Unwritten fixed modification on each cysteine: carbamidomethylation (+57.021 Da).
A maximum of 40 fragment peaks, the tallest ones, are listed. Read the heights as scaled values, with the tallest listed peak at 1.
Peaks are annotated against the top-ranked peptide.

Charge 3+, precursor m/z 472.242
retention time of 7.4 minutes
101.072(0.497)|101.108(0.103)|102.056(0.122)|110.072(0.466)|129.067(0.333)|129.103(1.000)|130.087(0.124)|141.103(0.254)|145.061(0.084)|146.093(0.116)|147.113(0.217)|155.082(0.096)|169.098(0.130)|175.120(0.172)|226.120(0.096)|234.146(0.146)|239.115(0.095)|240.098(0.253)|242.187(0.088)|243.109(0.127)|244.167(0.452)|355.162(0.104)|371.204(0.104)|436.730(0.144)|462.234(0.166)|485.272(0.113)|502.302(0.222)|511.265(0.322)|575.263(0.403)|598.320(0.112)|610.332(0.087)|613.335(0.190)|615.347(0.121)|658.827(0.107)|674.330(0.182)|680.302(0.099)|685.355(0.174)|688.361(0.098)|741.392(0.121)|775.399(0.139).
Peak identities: 147.113 = y1; 234.146 = y2; 371.204 = y3; 575.263 = y5; 674.330 = y6; 242.187 = b2; 485.272 = b5; 613.335 = b6; 741.392 = b7; 129.103 = y1-H2O; 130.087 = y1-NH3; 511.265 = y5-CH4SO; 610.332 = y6-CH4SO; 101.108 = a1; 243.109 = int GGQ; 101.072 = imm Q; 102.056 = imm E; 110.072 = imm H
Shortlist: {"KLEGGQQVGM(ox)HSK": "confident, 99%"}
PTMs: oxidation on M10; Intensity explained: 55%; Backbone bonds with an ion: 8 of 12; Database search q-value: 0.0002; From protein: Serine/threonine-protein kinase Nek9 (NEK9, Q8TD19); Protein positions: 933-945; Order not shown by the fragments: K1-L2, E3-G5, G9-M10

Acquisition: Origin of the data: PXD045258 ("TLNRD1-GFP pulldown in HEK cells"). Material from Homo sapiens was analysed. Conditions of this sample: strain: HEK293T; material: cell lysate; genotype: transient expression of GFP-TLNRD1; treatment: GFP-TLNRD1 bait; medium: DMEM with 10% fetal bovine serum; extract: GFP-Trap pulldown. Digestion of the proteins employed trypsin. Tandem mass spectra were obtained on Orbitrap Fusion Lumos by means of HCD fragmentation.